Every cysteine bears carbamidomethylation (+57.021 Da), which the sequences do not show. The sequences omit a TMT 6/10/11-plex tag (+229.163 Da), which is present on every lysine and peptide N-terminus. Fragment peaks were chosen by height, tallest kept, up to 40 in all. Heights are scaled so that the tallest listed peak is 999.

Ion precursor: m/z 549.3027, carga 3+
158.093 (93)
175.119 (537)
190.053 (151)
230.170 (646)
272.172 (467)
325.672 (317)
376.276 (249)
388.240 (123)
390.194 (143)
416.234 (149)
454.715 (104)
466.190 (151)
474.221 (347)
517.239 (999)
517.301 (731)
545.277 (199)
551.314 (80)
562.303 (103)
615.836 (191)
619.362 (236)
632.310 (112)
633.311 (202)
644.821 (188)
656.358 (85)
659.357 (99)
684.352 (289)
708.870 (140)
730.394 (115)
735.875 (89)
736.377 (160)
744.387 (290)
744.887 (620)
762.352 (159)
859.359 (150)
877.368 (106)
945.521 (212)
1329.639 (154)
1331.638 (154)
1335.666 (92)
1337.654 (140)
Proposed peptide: GEERPTQNEK
Confidence in the match: secure
Molecular formula: C63[13C]8H118N18[15N]2O24; Calculated mass: 1644.8837 Da; Precursor mass error: +1.6 ppm; Backbone bonds with an ion: 5 of 9; From protein: Heterogeneous nuclear ribonucleoprotein M (Hnrnpm, Q9D0E1); Residues whose order the peaks leave open: G1-E2, P5-Q7, N8-E9
Fragment matches: {"230.170": "cleaved tag", "376.276": "y1", "388.240": "a2", "416.234": "b2", "545.277": "b3", "551.314": "y7^2", "615.836": "y8^2", "619.362": "y3", "684.352": "b4-NH3", "730.394": "y4-NH3", "945.521": "y6"}

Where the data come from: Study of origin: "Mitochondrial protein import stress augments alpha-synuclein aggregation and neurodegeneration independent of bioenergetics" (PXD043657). Organism(s): Mus musculus. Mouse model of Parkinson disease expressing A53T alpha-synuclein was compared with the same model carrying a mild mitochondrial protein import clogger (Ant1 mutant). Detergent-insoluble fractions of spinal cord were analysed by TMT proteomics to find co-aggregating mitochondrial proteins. The protein sample was treated with trypsin for digestion. The mass spectrometer used for acquisition was Orbitrap Fusion Lumos.